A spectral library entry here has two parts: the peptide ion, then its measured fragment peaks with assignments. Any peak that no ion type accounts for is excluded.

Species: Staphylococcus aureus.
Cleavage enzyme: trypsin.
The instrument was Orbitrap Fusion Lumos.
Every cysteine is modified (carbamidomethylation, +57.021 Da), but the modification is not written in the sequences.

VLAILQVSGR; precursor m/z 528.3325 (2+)
x: 157.133 rel_int: 4 ion: int(LA-CO), x: 175.119 rel_int: 2 ion: y1+, x: 185.128 rel_int: 4 ion: int(LA), x: 185.165 rel_int: 24 ion: a2+, x: 199.180 rel_int: 8 ion: int(IL-CO), x: 213.160 rel_int: 27 ion: b2+, x: 227.175 rel_int: 4 ion: int(IL), x: 232.140 rel_int: 2 ion: y2+, x: 242.150 rel_int: 3 ion: int(LQ), x: 244.129 rel_int: 1 ion: int(VSG)
x: 284.197 rel_int: 21 ion: b3+, x: 298.213 rel_int: 3 ion: int(LAI), x: 319.172 rel_int: 4 ion: y3+, x: 330.195 rel_int: 1 ion: y6++, x: 355.235 rel_int: 1 ion: int(ILQ), x: 369.286 rel_int: 4 ion: a4+, x: 397.281 rel_int: 4 ion: b4+, x: 418.241 rel_int: 11 ion: y4+, x: 546.300 rel_int: 25 ion: y5+, x: 642.357 rel_int: 1 ion: y6-NH3+
x: 659.383 rel_int: 58 ion: y6+, x: 772.468 rel_int: 34 ion: y7+, x: 826.478 rel_int: 2 ion: y8-NH3+, x: 843.503 rel_int: 100 ion: y8+, x: 956.588 rel_int: 10 ion: y9+
Match confidence: 0.99

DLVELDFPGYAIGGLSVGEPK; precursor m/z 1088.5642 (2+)
x: 120.081 rel_int: 5 ion: immonium F, x: 201.123 rel_int: 16 ion: a2+, x: 229.118 rel_int: 40 ion: b2+, x: 244.166 rel_int: 15 ion: y2+, x: 318.144 rel_int: 4 ion: int(PGY), x: 328.187 rel_int: 18 ion: b3+, x: 340.152 rel_int: 7 ion: int(ELD-H2O), x: 342.203 rel_int: 5 ion: int(LVE), x: 358.161 rel_int: 8 ion: int(ELD), x: 389.182 rel_int: 8 ion: int(PGYA)
x: 430.231 rel_int: 9 ion: y4+, x: 457.230 rel_int: 24 ion: b4+, x: 502.268 rel_int: 6 ion: int(PGYAI), x: 529.296 rel_int: 4 ion: y5+, x: 559.284 rel_int: 5 ion: int(PGYAIG), x: 570.319 rel_int: 4 ion: b5+, x: 616.327 rel_int: 14 ion: y6+, x: 685.346 rel_int: 5 ion: b6+, x: 786.436 rel_int: 7 ion: y8+, x: 843.459 rel_int: 30 ion: y9+
x: 956.536 rel_int: 16 ion: y10+, x: 1027.578 rel_int: 17 ion: y11+, x: 1190.635 rel_int: 6 ion: y12+, x: 1247.667 rel_int: 9 ion: y13+, x: 1326.697 rel_int: 7 ion: y14-H2O+, x: 1344.719 rel_int: 100 ion: y14+, x: 1491.786 rel_int: 19 ion: y15+, x: 1606.825 rel_int: 8 ion: y16+
Match confidence: 0.99

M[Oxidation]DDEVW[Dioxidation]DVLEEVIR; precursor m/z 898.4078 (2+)
x: 378.099 rel_int: 22 ion: b3+, x: 507.139 rel_int: 23 ion: b4+, x: 758.438 rel_int: 36 ion: y6+, x: 857.507 rel_int: 30 ion: y7+, x: 972.531 rel_int: 43 ion: y8+, x: 1173.584 rel_int: 47 ion: y9-NH3+, x: 1190.603 rel_int: 100 ion: y9+, x: 1289.678 rel_int: 58 ion: y10+, x: 1533.745 rel_int: 26 ion: y12+
Match confidence: 0.90

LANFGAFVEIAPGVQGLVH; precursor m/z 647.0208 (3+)
x: 155.081 rel_int: 3 ion: int(PG), x: 157.133 rel_int: 3 ion: a2+, x: 185.128 rel_int: 3 ion: b2+, x: 229.118 rel_int: 2 ion: int(VE), x: 254.149 rel_int: 3 ion: int(PGV), x: 299.171 rel_int: 6 ion: b3+, x: 376.187 rel_int: 2 ion: int(FVE), x: 382.208 rel_int: 7 ion: int(PGVQ), x: 398.240 rel_int: 3 ion: int(VQGL), x: 425.250 rel_int: 7 ion: y4+
x: 536.285 rel_int: 6 ion: y5-NH3+, x: 552.314 rel_int: 15 ion: int(PGVQGL), x: 557.272 rel_int: 5 ion: b6-NH3+, x: 574.296 rel_int: 4 ion: b6+, x: 704.340 rel_int: 12 ion: b7-NH3+, x: 709.398 rel_int: 12 ion: y7+, x: 721.365 rel_int: 6 ion: b7+, x: 803.409 rel_int: 9 ion: b8-NH3+, x: 806.451 rel_int: 100 ion: y8+, x: 820.428 rel_int: 9 ion: b8+
x: 877.487 rel_int: 6 ion: y9+, x: 932.451 rel_int: 15 ion: b9-NH3+, x: 949.476 rel_int: 17 ion: b9+, x: 990.570 rel_int: 3 ion: y10+
Match confidence: 0.99

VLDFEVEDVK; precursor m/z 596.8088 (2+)
x: 120.081 rel_int: 5 ion: immonium F, x: 129.102 rel_int: 6 ion: y1-H2O+, x: 147.113 rel_int: 6 ion: y1+, x: 185.165 rel_int: 52 ion: a2+, x: 201.123 rel_int: 3 ion: int(LD-CO), x: 213.160 rel_int: 16 ion: b2+, x: 229.118 rel_int: 6 ion: int(LD), x: 235.108 rel_int: 5 ion: int(DF-CO), x: 246.181 rel_int: 13 ion: y2+, x: 263.103 rel_int: 6 ion: int(DF)
x: 277.119 rel_int: 4 ion: int(FE), x: 328.187 rel_int: 9 ion: b3+, x: 344.146 rel_int: 6 ion: int(VED), x: 361.209 rel_int: 9 ion: y3+, x: 376.187 rel_int: 3 ion: int(LDF), x: 392.146 rel_int: 19 ion: int(DFE), x: 472.241 rel_int: 3 ion: y4-H2O+, x: 473.191 rel_int: 5 ion: int(EVED), x: 490.251 rel_int: 11 ion: y4+, x: 491.216 rel_int: 8 ion: int(DFEV)
x: 505.229 rel_int: 2 ion: int(LDFE), x: 589.320 rel_int: 18 ion: y5+, x: 700.349 rel_int: 4 ion: y6-H2O+, x: 718.363 rel_int: 16 ion: y6+, x: 865.430 rel_int: 31 ion: y7+, x: 962.443 rel_int: 3 ion: y8-H2O+, x: 980.456 rel_int: 100 ion: y8+, x: 1093.539 rel_int: 28 ion: y9+
Match confidence: 0.99